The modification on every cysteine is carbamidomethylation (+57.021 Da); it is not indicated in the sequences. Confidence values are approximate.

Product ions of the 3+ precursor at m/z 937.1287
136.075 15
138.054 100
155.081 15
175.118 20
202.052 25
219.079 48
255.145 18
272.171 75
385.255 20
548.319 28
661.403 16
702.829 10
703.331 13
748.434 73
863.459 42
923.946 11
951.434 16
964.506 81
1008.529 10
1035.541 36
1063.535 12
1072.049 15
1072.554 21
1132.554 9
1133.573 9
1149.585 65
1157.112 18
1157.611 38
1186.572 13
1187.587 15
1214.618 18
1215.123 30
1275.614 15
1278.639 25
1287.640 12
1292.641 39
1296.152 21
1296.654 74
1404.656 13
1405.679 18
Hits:
  AM(ox)YDGIQRPLNEIE(me)NATDSIYIPR [90%]
Molecular formula: C122H193N33O41S | Error: -3.9 ppm | Cleavages seen: 18 of 23 | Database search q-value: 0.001 | Protein match: A-type ATP synthase subunit A (atpA, Q6LYE7) | Residues: 82-105 | Protein's organism: Methanococcus maripaludis | Observed mass: 2808.364 Da | Residues whose order the peaks leave open: A1-M2, G5-I6, Q7-R8, P9-N11
Peak annotations: {"964.506": "y8", "272.171": "y2", "748.434": "y6", "1149.585": "y10", "219.079": "b2", "863.459": "y7", "1292.641": "y11", "1157.611": "y20^2+ 13C", "1035.541": "y9", "1215.123": "y21^2+ 13C", "548.319": "y4", "1296.152": "y22^2+", "1072.554": "y18^2+ 13C", "385.255": "y3", "175.118": "y1", "1214.618": "y21^2+", "255.145": "y2-17", "1157.112": "y20^2+", "951.434": "b8", "661.403": "y5", "1275.614": "b11", "136.075": "imm. Y", "155.081": "b2-64", "1072.049": "y18^2+", "703.331": "b12^2+ 13C", "1404.656": "b12", "1063.535": "y18-17^2+", "1287.640": "y22-17^2+", "702.829": "b12^2+", "1132.554": "y10-17"}

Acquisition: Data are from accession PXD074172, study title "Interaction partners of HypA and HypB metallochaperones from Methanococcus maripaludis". In terms of species, the sample is from Methanococcus maripaludis. Recorded for this sample: material: Strep-Tactin affinity-purified protein complexes. Protease used: trypsin. Acquisition was done on Orbitrap Fusion Lumos.